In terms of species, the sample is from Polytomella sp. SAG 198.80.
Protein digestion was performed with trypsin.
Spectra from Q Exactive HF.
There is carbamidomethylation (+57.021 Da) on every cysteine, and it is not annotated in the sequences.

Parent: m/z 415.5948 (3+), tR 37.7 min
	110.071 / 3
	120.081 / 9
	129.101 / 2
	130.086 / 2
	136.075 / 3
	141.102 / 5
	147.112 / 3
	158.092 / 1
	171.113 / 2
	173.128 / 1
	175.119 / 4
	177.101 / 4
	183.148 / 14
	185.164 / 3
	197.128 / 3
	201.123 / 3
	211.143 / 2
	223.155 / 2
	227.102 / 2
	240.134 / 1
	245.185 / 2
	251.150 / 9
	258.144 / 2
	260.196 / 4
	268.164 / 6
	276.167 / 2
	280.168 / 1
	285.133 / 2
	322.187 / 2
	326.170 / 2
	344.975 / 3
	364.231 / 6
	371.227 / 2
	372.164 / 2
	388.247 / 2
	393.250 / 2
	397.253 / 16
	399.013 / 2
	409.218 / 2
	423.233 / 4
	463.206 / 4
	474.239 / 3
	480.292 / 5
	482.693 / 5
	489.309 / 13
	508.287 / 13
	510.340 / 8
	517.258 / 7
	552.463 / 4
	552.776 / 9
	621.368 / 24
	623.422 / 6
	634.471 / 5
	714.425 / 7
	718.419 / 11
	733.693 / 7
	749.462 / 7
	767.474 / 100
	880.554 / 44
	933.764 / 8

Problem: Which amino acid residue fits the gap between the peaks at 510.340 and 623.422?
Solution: That is a gap of 113.082, so it matches leucine or isoleucine (L/I) (residue mass 113.084).

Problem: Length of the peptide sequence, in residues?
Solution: The peptide has 12 residues.

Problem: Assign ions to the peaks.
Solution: 147.112: y1 | 260.196: y2 | 397.253: y3 | 510.340: y4 | 623.422: y5 | 767.474: y7 | 880.554: y8 | 489.309: y9(2+) | 268.164: b3 | 129.101: y1-H2O | 130.086: y1-NH3 | 749.462: y7-H2O | 141.102: a2 | 171.113: IG internal | 173.128: SL-CO internal | 183.148: PI-CO internal | 197.128: PV internal | 201.123: SL internal | 211.143: PI internal | 223.155: LH-CO internal | 240.134: IGS-H2O internal | 251.150: LH internal | 258.144: IGS internal | 364.231: LLH internal | 371.227: IGSL internal | 110.071: immonium H

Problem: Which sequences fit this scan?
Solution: APVPIGSLLHLK [firm, 99%]

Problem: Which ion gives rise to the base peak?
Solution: The annotation at m/z 767.474 is y7, which stands for the last 7 residues (GSLLHLK), charge 1+.

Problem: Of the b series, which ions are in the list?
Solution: b3.

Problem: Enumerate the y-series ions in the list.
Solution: y1, y2, y3, y4, y5, y7, y8 and y9.